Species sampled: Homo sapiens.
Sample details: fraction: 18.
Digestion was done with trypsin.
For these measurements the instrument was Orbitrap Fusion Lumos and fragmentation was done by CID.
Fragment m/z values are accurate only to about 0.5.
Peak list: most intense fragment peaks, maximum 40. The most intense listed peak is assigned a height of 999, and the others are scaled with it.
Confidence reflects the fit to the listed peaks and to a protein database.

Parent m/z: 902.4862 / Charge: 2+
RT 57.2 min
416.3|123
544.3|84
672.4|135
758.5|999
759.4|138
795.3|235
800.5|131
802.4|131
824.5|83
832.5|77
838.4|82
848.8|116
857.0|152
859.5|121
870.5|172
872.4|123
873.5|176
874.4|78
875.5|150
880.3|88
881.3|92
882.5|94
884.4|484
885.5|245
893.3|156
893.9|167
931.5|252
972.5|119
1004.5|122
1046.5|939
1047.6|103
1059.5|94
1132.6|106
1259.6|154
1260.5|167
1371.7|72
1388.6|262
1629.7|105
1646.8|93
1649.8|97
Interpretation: (tmt)-IAELC(cam)DDPK(tmt)ER
P(correct): 0.90
PTMs: a TMT 6/10/11-plex tag on the N-terminus, carbamidomethylation on C5 and a TMT 6/10/11-plex tag on K9
Formula: C71[13C]8H132N18[15N]2O25S
Calculated monoisotopic mass: 1802.9602 Da
Matched intensity: 40%
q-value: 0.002
Source protein: Vinculin (VCL, P18206)
Species: Homo sapiens
Measured neutral mass: 1802.958 Da
Peak assignments:
758.5: y4
759.4: y4 13C
873.5: y5
874.4: y5 13C
893.3: p-H2O++
931.5: b6
1046.5: b7
1047.6: b7 13C
1629.7: b10